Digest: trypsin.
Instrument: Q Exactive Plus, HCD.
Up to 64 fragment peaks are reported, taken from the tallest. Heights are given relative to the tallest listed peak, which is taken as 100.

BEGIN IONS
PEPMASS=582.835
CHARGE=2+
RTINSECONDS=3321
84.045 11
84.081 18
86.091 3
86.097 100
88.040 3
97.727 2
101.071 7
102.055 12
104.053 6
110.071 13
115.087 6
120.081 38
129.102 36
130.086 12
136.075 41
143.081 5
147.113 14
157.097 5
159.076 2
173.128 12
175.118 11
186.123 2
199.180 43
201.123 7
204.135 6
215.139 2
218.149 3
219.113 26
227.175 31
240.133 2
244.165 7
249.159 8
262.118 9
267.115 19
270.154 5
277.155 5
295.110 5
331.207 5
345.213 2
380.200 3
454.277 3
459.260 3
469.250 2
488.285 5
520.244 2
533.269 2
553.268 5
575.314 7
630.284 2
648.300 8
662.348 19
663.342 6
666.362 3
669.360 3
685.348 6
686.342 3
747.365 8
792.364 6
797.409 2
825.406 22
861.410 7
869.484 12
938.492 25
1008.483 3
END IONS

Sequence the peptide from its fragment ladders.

With m/z 582.835 and charge 2+, the precursor has a neutral mass of 1163.655 Da.

From the C-terminus, the y series, with water plus one proton (19.018) as its origin:
y1 147.113: +128.095 = K
y ion 488.285: +341.172 = an unassigned stretch
y ion 575.314: +87.029 = S
y ion 662.348: +87.034 = S
y ion 825.406: +163.058 = Y
y ion 938.492: +113.086 = L/I
MH+ exceeds the last y ion by 226.17, corresponding to a gap consistent with L/I + L/I

These singly charged ions give only part of the sequence: <226.17>LYSS<341.172>K. L = Leu or Ile.

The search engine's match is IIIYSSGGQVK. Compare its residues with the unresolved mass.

II accounts for the 226.17 gap (calc. 226.168).
GGQV accounts for the 341.172 gap (calc. 341.170).
The peptide's calculated mass is 1163.655 Da.

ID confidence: almost certain
Peak labels: [(84.045, "Q-NH3 immonium"), (84.081, "K-NH3 immonium"), (86.097, "L/I immonium"), (101.071, "Q immonium"), (129.102, "y1-H2O+"), (130.086, "y1-NH3+"), (136.075, "Y immonium"), (147.113, "y1+"), (199.180, "a2+"), (227.175, "b2+"), (249.159, "int(IY-CO)"), (277.155, "int(IY)"), (488.285, "y5+"), (575.314, "y6+"), (662.348, "y7+"), (825.406, "y8+"), (938.492, "y9+")]